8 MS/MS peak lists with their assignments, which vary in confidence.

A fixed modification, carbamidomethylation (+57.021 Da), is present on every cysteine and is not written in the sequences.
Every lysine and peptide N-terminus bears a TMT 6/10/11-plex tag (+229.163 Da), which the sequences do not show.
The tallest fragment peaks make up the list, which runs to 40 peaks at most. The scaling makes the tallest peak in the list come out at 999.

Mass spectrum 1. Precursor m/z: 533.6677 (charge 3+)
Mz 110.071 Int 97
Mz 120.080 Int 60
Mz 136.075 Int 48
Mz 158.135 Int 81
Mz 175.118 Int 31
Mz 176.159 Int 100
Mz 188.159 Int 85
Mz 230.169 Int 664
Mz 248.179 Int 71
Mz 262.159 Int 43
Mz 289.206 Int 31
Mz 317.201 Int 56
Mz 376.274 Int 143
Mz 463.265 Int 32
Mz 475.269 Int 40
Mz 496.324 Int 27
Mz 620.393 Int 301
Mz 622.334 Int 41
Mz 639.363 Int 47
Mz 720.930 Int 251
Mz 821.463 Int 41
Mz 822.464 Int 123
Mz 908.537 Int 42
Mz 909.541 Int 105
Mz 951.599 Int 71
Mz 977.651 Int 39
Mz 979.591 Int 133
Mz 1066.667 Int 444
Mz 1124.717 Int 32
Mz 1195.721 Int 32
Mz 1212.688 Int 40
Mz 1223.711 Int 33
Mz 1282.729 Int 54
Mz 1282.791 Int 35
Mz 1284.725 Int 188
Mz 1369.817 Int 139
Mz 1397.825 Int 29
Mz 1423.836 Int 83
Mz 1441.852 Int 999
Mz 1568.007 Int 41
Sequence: SGTFKPFK, 80%; none of these, 20%
Marked peaks: 230.17 (whole tag), 620.39 (y3), 376.27 (y1), 979.59 (b5), 951.60 (a5), 120.08 (imm(F)), 317.20 (b1), 622.33 (b4), 475.27 (b3), 977.65 (y4), 1282.79 (y7), 1223.71 (b7), 1124.72 (y5), 1195.72 (a7), 289.21 (a1)

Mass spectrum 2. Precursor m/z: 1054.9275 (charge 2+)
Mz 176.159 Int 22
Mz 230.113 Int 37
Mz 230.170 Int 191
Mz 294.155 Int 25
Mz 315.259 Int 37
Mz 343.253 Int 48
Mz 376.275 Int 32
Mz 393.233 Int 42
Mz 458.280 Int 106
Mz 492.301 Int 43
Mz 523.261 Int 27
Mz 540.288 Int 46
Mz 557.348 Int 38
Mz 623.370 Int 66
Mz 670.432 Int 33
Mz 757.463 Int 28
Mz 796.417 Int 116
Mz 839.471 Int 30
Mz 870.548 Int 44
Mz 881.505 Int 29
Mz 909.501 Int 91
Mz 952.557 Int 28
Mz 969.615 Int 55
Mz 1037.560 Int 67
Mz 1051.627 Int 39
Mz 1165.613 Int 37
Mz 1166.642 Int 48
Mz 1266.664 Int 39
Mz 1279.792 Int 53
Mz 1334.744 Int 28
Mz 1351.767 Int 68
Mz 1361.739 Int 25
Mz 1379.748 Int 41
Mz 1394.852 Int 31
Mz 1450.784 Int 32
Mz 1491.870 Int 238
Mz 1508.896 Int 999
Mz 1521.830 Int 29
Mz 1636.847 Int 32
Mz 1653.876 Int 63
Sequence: no peptide assigned

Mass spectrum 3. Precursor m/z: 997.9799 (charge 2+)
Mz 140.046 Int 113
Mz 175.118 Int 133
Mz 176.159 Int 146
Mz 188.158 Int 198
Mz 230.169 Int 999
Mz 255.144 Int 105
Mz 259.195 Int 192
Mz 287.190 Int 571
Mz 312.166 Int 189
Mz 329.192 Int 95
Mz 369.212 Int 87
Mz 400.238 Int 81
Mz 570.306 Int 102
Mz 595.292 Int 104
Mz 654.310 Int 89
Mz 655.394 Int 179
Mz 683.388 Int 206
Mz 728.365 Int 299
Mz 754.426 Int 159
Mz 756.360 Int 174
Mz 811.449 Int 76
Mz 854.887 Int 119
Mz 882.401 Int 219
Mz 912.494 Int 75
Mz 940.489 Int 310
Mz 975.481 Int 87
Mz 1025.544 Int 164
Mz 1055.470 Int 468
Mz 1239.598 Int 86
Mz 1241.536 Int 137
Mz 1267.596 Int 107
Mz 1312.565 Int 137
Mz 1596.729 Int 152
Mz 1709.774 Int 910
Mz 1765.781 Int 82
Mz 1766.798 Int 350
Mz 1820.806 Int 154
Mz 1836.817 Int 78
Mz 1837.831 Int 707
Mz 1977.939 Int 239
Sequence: none found

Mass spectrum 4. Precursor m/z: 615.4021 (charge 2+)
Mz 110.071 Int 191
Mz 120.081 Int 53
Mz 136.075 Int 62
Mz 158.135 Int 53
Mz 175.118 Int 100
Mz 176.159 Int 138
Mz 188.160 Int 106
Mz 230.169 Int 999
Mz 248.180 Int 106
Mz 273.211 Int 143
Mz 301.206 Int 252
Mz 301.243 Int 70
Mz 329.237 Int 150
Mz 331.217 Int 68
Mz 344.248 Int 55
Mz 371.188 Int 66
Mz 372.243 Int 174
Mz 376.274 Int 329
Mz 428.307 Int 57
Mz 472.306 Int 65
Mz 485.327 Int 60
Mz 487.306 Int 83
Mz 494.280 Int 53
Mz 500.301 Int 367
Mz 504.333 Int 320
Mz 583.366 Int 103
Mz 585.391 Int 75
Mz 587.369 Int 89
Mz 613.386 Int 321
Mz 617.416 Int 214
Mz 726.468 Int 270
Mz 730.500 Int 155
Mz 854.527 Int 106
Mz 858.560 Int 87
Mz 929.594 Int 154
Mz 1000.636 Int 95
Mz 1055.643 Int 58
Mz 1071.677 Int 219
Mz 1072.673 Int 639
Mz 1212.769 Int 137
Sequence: AAQLIQK, 95%
Chemical formula: C50[13C]8H102N12[15N]2O14; Monoisotopic mass: 1228.7909 Da; Matched intensity: 61%; Protein match: Nicalin (NEMVEDRAFT_v1g191831, A7SNU3); Position in protein: 463-469
Marked peaks: 230.17 (whole tag), 500.30 (b3), 376.27 (y1), 613.39 (b4), 504.33 (y2), 726.47 (b5), 301.21 (b1), 617.42 (y3), 372.24 (b2), 730.50 (y4), 929.59 (y6), 273.21 (a1), 854.53 (b6), 858.56 (y5), 487.31 (y2-NH3), 585.39 (a4), 472.31 (a3), 344.25 (a2)

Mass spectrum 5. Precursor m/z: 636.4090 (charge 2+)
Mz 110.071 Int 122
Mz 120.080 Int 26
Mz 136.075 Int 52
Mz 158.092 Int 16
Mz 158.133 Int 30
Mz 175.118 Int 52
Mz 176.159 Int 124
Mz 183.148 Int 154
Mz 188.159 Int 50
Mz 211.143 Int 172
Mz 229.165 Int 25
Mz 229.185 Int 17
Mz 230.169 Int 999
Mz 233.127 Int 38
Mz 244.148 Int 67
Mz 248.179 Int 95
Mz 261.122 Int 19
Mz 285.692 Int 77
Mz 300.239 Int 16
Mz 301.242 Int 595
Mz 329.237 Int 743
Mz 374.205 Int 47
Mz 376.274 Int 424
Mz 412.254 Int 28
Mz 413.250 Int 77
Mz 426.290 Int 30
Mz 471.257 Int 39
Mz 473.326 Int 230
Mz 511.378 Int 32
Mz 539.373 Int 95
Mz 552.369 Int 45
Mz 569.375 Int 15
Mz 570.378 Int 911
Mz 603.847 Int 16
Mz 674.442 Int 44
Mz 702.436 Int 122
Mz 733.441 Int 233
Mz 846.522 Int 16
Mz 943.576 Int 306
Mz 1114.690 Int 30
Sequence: VPIYPPK, 95%
Chemical formula: C57[13C]8H104N10[15N]2O13; Monoisotopic mass: 1270.8055 Da; Matched intensity: 86%; Protein match: Bardet-Biedl syndrome 2 protein homolog (NEMVEDRAFT_v1g235159, A7S9V7); Position in protein: 426-432
Marked peaks: 230.17 (whole tag), 570.38 (y3), 329.24 (b1), 301.24 (a1), 376.27 (y1), 943.58 (y6), 733.44 (y4), 473.33 (y2), 211.14 (int. PI), 183.15 (int. PI-CO), 702.44 (b4), 539.37 (b3), 136.08 (imm(Y)), 374.21 (int. PIY), 552.37 (y3-H2O), 674.44 (a4), 471.26 (int. PIYP), 233.13 (int. YP-CO), 511.38 (a3), 426.29 (b2), 261.12 (int. YP), 846.52 (y5)

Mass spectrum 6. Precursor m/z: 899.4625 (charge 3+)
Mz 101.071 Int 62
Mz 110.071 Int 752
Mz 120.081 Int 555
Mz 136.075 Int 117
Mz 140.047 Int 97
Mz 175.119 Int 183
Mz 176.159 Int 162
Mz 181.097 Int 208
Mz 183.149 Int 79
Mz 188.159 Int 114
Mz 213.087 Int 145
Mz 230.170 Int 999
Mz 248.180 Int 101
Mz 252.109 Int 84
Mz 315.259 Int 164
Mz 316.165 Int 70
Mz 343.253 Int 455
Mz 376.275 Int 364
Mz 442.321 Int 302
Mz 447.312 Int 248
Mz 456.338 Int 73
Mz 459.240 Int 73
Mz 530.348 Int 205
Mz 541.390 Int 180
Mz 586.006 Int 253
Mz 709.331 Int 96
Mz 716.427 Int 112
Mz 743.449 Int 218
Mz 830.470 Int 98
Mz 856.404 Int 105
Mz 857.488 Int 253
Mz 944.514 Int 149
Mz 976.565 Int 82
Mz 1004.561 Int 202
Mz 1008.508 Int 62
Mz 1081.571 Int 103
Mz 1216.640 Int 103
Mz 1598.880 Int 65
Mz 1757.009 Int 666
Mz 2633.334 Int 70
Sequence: LVVSDNFPDFSTHNNWM(ox)AK, 90%
Chemical formula: C116[13C]8H184N28[15N]2O35S; Monoisotopic mass: 2695.3470 Da; Matched intensity: 69%
Marked peaks: 230.17 (whole tag), 110.07 (imm(H)), 120.08 (imm(F)), 343.25 (b1), 376.28 (y1), 442.32 (b2), 857.49 (b6), 447.31 (y2), 743.45 (b5), 530.35 (y3-CH4SO), 1004.56 (b7), 541.39 (b3), 315.26 (a1), 944.51 (y6-CH4SO), 213.09 (int. PD), 716.43 (y4-CH4SO), 1081.57 (y7-CH4SO), 1216.64 (b9), 830.47 (y5-CH4SO), 252.11 (int. HN), 976.57 (a7), 1008.51 (y6)

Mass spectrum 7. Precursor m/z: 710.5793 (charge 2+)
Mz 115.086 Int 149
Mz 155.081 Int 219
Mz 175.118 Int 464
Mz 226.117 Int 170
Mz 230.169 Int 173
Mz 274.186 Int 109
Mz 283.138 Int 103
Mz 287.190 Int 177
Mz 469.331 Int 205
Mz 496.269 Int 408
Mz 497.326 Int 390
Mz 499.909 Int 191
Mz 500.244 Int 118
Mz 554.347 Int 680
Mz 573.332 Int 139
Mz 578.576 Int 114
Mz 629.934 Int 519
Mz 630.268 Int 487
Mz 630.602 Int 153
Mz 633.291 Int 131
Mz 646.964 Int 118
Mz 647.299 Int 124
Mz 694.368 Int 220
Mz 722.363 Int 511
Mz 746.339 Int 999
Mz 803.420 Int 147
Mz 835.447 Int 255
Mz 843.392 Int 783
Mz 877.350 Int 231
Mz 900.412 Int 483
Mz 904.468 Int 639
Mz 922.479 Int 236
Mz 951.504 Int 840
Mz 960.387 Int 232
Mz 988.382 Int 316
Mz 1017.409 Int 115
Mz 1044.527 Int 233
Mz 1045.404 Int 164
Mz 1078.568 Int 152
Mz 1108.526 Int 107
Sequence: no confident match

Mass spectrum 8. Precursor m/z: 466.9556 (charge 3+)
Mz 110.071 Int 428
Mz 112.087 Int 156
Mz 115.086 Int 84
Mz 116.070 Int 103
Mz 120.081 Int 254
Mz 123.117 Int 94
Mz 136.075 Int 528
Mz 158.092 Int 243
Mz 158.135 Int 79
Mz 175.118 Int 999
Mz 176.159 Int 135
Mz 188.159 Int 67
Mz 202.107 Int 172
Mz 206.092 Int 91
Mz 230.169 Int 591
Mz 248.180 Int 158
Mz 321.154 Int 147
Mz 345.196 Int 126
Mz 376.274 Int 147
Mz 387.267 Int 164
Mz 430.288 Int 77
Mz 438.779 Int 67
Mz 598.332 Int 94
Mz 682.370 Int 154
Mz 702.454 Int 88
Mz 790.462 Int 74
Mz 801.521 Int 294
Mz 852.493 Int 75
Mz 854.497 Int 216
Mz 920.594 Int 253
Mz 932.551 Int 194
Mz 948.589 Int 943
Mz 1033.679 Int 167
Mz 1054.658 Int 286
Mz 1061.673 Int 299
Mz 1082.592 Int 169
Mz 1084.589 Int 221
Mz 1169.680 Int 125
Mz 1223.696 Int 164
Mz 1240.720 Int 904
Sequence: DKVFIYR, 90%
Chemical formula: C61[13C]8H109N13[15N]2O15; Monoisotopic mass: 1397.8437 Da; Matched intensity: 57%; Protein match: Dedicator of cytokinesis 1 (NEMVEDRAFT_v1g159083, A7RIE1); Position in protein: 1348-1354
Marked peaks: 175.12 (y1), 948.59 (b4), 230.17 (whole tag), 136.08 (imm(Y)), 1061.67 (b5), 801.52 (b3), 1054.66 (y6), 120.08 (imm(F)), 920.59 (a4), 158.09 (y1-NH3), 1033.68 (a5), 112.09 (imm(R-NH3)), 321.15 (y2-NH3), 345.20 (b1), 598.33 (y4), 702.45 (b2)

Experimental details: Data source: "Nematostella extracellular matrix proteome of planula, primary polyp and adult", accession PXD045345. This one is from Nematostella vectensis. Protease: trypsin. Instrument of acquisition: Q Exactive.